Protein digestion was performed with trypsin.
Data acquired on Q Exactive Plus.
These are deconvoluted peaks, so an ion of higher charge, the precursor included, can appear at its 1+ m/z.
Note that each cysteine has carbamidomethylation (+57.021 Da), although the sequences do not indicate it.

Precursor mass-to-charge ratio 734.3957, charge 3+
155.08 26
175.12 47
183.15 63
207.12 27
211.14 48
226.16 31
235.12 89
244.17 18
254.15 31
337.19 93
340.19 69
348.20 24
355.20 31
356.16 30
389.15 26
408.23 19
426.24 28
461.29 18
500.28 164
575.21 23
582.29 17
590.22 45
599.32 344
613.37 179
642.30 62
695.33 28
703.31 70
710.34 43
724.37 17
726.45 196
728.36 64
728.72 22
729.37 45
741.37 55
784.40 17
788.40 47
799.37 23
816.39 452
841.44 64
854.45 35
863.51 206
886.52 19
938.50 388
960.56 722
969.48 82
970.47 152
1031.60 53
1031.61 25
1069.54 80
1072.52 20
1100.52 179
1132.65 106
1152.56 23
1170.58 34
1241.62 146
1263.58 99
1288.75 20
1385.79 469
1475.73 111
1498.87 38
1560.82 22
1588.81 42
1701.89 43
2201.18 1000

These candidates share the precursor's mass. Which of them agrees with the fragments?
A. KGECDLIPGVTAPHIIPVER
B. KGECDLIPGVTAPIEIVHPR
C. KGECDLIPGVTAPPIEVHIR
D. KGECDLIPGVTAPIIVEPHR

A, peptide KGECDLIPGVTAPHIIPVER. b and y ions that find a matching peak: 20 for A, 15 for B, 15 for C and 15 for D.

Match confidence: 99%
Assigned peaks: 207.12 -> internal PH-CO, 211.14 -> internal IP, 235.12 -> internal PH, 254.15 -> internal PGV, 348.20 -> internal PHI, 355.20 -> internal PGVT, 389.15 -> internal CDL, 426.24 -> internal PGVTA, 461.29 -> internal PHII, 500.28 -> y4+, 590.22 -> b5+, 613.37 -> y5+, 703.31 -> b6+, 726.45 -> y6+, 728.72 -> prec-NH3+++, 729.37 -> b14-H2O++, 788.40 -> a7+, 799.37 -> b7-NH3+, 816.39 -> b7+, 863.51 -> y7+, 960.56 -> y8+, 970.47 -> b9+, 1031.60 -> y9+, 1069.54 -> b10+, 1132.65 -> y10+, 1170.58 -> b11+, 1241.62 -> b12+, 1288.75 -> y12+, 1385.79 -> y13+, 1475.73 -> b14+, 1498.87 -> y14+, 1560.82 -> a15+, 1588.81 -> b15+, 1701.89 -> b16+, 2201.18 -> prec+